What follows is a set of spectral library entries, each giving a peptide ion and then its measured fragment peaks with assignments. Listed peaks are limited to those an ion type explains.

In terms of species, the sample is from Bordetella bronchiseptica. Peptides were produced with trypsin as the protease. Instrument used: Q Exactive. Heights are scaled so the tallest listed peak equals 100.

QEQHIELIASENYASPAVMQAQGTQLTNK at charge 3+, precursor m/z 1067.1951
-----
101.071; 34 (a1)
102.055; 17 (immonium E)
110.072; 30 (immonium H)
129.102; 60 (y1-H2O)
136.076; 86 (immonium Y)
141.102; 29 (PA-CO internal)
147.112; 27 (y1)
169.097; 100 (PA internal)
217.080; 20 (SE internal)
250.117; 18 (NY-CO internal)
256.128; 40 (ASP internal)
261.155; 37 (y2)
268.165; 67 (PAV internal)
278.113; 23 (NY internal)
355.198; 17 (SPAV internal)
362.204; 58 (y3)
399.203; 18 (PAVM internal)
402.162; 19 (ASEN internal)
475.287; 29 (y4)
505.217; 17 (b4-H2O)
603.343; 24 (y5)
619.276; 19 (b5-NH3)
636.315; 17 (b5)
704.398; 20 (y6)
744.389; 23 (y7-NH3)
747.341; 18 (b6-H2O)
748.316; 22 (b6-NH3)
761.416; 70 (y7)
765.353; 40 (b6)
860.426; 20 (b7-H2O)
861.409; 37 (b7-NH3)
872.445; 28 (y8-NH3)
878.444; 58 (b7)
889.471; 43 (y8)
960.510; 60 (y9)
974.499; 29 (b8-NH3)
991.519; 81 (b8)
1045.533; 36 (b9-NH3)
1062.563; 38 (b9)
1071.546; 28 (y10-NH3)
1088.565; 46 (y10)
1131.587; 17 (b10-H2O)
1219.608; 69 (y11)
1260.626; 17 (b11-H2O)
1318.683; 29 (y12)
1389.716; 23 (y13)
1469.725; 24 (y14-NH3)
1486.769; 100 (y14)
1573.798; 36 (y15)
1626.767; 21 (b14)
1644.838; 26 (y16)
1713.829; 17 (b15)
-----
Chance of being right: 99%

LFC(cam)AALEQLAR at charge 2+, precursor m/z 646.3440
-----
101.071; 9 (immonium Q)
102.055; 7 (immonium E)
120.081; 100 (immonium F)
133.043; 31 (immonium C(cam))
157.134; 17 (AL-CO internal)
158.094; 8 (y1-NH3)
175.119; 37 (y1)
185.129; 8 (AL internal)
204.081; 15 (C(cam)A-CO internal)
232.075; 18 (C(cam)A internal)
233.166; 50 (a2)
261.160; 20 (b2)
303.112; 23 (C(cam)AA internal)
421.191; 10 (b3)
487.300; 13 (y4)
616.338; 20 (y5)
729.425; 26 (y6)
800.461; 29 (y7)
871.498; 33 (y8)
1031.524; 27 (y9)
-----
Chance of being right: 99%